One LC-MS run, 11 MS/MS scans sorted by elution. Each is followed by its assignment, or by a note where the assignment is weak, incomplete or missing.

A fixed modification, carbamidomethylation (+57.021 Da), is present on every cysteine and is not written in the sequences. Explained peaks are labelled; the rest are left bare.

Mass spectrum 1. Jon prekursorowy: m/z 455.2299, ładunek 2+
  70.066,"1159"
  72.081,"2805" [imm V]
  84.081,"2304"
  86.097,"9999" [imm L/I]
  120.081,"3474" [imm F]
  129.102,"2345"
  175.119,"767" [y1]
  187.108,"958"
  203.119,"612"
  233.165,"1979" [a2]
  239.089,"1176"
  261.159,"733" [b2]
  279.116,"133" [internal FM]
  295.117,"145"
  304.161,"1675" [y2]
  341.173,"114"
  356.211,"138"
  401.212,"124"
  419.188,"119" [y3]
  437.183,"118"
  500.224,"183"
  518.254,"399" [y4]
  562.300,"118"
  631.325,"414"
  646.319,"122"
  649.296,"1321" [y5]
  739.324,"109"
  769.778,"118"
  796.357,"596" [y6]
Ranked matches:
* IFMVDER (99%)

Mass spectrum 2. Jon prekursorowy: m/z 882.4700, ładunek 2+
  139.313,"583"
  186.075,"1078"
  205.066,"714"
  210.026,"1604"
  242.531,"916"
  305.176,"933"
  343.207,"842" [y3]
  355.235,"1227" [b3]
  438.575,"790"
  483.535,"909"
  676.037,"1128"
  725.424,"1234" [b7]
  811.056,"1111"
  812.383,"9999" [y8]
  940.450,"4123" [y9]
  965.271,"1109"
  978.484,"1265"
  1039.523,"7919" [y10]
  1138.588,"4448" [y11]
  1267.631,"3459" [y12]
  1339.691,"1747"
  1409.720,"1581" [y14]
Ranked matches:
* ILQAAEVVQPEGGEAPR (90%)

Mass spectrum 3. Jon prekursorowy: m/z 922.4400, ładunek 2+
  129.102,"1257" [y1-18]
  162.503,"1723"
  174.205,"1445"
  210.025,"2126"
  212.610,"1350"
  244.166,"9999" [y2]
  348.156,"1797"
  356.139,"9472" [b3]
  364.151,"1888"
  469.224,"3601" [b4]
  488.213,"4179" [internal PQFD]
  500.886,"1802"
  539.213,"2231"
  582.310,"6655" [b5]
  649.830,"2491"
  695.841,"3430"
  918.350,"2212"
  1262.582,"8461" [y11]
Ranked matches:
* MSHLILSGNCPQFDPK (90%)

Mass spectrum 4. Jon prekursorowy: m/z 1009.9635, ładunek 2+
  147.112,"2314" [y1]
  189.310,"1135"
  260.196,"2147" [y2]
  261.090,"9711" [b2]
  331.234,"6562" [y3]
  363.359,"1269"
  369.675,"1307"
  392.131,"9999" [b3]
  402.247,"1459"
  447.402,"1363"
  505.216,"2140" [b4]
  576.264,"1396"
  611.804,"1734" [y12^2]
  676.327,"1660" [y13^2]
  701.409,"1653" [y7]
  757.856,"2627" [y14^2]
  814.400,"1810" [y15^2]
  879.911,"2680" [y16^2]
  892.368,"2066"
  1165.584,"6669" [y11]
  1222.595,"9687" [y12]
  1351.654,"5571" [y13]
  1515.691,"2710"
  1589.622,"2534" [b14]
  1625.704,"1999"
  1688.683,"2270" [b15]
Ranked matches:
* MEMLYEGPHDDEAAVAIK (99%)

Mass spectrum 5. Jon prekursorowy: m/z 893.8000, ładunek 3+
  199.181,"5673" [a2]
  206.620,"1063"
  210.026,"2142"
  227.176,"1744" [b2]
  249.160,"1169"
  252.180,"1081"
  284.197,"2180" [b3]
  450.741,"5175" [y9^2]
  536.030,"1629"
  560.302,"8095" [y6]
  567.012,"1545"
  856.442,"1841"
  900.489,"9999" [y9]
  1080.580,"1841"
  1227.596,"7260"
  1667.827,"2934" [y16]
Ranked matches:
* IIGMENIQIHPTAFVDPKDPSAGTK (60%)

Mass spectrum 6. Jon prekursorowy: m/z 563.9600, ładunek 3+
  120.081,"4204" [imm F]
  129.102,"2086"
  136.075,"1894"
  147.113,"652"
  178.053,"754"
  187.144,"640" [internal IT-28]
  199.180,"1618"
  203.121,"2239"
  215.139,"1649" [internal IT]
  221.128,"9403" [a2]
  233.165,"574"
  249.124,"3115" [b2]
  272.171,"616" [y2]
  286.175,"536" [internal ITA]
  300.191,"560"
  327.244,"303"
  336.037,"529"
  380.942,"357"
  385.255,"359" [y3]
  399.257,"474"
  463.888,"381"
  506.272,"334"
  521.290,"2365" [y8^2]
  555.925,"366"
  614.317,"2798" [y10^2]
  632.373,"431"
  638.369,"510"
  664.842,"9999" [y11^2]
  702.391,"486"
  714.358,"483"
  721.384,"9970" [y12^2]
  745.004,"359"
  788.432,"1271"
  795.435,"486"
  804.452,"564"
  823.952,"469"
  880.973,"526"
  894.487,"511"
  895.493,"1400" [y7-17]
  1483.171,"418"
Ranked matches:
* TFITADELERELPR (90%)

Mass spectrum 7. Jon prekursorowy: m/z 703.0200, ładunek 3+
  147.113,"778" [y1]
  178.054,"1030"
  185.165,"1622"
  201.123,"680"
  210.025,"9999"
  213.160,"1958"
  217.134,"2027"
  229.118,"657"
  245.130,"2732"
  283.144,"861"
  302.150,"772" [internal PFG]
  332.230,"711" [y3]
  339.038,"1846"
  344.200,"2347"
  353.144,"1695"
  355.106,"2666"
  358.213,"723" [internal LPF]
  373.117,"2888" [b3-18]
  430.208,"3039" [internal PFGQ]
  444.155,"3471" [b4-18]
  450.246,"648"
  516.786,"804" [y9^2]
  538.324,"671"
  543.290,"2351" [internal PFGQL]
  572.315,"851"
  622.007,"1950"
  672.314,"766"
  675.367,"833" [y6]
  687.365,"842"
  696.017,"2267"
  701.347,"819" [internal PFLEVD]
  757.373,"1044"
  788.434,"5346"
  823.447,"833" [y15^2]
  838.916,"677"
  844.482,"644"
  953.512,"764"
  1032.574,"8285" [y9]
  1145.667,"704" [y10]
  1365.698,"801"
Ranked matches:
* ETCAAPFGQLPFLEVDGKK (90%)

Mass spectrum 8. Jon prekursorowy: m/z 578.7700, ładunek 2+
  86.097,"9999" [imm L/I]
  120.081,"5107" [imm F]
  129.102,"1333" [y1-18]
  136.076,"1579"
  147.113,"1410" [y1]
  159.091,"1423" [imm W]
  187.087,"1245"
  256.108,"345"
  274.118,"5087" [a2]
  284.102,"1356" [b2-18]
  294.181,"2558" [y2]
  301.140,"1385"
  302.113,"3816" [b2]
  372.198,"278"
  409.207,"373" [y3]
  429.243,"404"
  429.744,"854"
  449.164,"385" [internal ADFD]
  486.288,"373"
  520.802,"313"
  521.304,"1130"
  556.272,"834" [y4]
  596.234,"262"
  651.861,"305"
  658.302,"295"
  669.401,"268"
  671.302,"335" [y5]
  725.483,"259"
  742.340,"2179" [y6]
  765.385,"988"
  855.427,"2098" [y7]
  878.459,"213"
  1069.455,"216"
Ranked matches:
* DWIADFDFK (99%)

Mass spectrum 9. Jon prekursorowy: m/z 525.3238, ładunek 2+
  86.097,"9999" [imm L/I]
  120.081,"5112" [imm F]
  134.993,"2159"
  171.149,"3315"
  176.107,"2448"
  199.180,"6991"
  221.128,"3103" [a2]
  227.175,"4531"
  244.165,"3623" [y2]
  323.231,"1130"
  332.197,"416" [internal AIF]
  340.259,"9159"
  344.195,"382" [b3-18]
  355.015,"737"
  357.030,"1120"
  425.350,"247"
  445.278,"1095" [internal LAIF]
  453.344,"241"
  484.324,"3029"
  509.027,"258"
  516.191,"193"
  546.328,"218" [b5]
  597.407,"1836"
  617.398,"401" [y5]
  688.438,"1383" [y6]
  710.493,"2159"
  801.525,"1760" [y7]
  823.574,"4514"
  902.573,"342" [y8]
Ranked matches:
* FTLAIFLPK (99%)

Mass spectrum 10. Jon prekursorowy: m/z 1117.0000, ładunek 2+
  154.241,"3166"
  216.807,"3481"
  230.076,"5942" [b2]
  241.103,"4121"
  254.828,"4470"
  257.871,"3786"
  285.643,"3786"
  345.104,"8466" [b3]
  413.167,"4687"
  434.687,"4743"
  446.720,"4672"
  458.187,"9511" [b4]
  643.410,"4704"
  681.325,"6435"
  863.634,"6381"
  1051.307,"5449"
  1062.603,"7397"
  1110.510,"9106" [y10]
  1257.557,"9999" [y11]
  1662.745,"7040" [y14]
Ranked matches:
* NDDLIEEFFDTESSTPFAR (90%)

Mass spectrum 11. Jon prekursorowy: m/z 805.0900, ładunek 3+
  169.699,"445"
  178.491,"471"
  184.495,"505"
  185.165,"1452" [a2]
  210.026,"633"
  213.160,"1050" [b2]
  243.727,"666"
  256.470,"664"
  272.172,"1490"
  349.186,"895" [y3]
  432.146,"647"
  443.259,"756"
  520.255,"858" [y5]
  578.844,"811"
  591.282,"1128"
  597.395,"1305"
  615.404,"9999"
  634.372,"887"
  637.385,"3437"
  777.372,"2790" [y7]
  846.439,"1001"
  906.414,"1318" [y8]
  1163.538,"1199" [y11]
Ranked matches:
* LVYSILEFATLSGLEWAGNMAK (90%)

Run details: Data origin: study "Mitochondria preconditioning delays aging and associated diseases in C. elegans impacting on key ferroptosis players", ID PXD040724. The material is from Caenorhabditis elegans. Recorded for this sample: material: whole worms; extract: tryptic digest of worm lysate. Digestion enzyme: trypsin. Instrument for these spectra: Q Exactive.